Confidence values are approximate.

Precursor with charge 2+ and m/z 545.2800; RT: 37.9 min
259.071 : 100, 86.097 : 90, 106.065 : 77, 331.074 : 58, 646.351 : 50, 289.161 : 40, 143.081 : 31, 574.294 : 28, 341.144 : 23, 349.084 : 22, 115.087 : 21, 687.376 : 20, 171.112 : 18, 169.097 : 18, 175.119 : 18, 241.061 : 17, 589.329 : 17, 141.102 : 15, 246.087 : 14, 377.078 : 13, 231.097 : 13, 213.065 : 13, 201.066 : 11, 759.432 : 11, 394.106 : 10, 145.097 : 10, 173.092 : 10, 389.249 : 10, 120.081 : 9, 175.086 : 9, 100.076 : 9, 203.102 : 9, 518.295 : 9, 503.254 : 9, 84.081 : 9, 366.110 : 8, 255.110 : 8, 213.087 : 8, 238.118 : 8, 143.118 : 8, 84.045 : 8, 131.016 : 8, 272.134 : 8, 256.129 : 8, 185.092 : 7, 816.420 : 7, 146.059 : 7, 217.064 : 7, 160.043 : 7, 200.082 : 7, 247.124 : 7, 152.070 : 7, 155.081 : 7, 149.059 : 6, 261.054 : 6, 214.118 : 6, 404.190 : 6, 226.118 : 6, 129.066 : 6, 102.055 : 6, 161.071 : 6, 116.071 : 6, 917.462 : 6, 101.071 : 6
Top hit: ATTELAVDNR (confidence 0.99)
Error: -0.7 ppm; Bond coverage: 8 of 9; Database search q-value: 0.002; Protein's organism: Mycolicibacterium smegmatis; Order not shown by the fragments: A1-T2
Fragment assignments: 175.119: y1, 289.161: y2, 404.190: y3, 503.254: y4, 574.294: y5, 687.376: y6, 816.420: y7, 917.462: y8, 173.092: b2, 272.134: y2-NH3, 155.081: b2-H2O, 256.129: b3-H2O, 145.097: a2, 84.045: imm(E-H2O), 86.097: imm(L/I), 102.055: imm(E)

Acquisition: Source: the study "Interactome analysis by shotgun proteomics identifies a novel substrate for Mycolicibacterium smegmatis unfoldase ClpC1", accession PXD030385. Derived from Mycolicibacterium smegmatis MC2 155. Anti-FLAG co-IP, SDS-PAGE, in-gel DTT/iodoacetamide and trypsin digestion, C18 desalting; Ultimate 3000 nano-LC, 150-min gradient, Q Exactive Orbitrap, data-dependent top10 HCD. Sample conditions: strain: MC2155; treatment: anti-FLAG co-immunoprecipitation. Cleavage enzyme: trypsin. Data were collected on Q Exactive.